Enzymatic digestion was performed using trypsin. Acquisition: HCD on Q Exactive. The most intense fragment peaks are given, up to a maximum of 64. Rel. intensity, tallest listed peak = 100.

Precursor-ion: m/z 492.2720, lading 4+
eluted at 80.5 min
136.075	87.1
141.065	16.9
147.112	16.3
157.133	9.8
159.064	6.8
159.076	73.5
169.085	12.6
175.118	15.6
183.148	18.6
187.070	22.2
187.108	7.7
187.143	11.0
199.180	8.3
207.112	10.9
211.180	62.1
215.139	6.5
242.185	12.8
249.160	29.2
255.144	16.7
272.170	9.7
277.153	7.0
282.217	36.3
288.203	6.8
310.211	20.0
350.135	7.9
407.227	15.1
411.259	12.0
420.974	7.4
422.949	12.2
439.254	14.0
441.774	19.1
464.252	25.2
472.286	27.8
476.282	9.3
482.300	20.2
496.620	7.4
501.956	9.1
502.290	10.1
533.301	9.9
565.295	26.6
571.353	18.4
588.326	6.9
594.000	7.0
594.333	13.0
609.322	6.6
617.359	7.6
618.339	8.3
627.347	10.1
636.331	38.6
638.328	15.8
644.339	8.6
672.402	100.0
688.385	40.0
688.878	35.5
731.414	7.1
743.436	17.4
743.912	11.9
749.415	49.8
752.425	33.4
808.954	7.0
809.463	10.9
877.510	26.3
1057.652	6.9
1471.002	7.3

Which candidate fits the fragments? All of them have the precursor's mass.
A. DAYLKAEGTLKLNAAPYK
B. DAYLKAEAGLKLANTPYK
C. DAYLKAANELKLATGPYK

DAYLKAANELKLATGPYK, choice C. Matching the b and y ions to the spectrum gives 8 for A, 8 for B and 15 for C.

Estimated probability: 0.99
Ions assigned: 136.075 = immonium Y; 159.076 = a2; 749.415 = y7; 688.385 = y13++; 636.331 = y6; 752.425 = y14++; 249.160 = internal YL-CO; 565.295 = y5; 877.510 = y8; 464.252 = y4; 187.070 = b2; 147.112 = y1; 407.227 = y3; 439.254 = y8++; 594.333 = y16+++ M+1; 242.185 = internal LK; 743.912 = y14-NH3++; 502.290 = y14+++ M+1; 476.282 = internal AYLK; 501.956 = y14+++; 644.339 = b6-H2O; 350.135 = b3; 731.414 = y7-H2O; 277.153 = internal YL; 594.000 = y16+++; 609.322 = b11++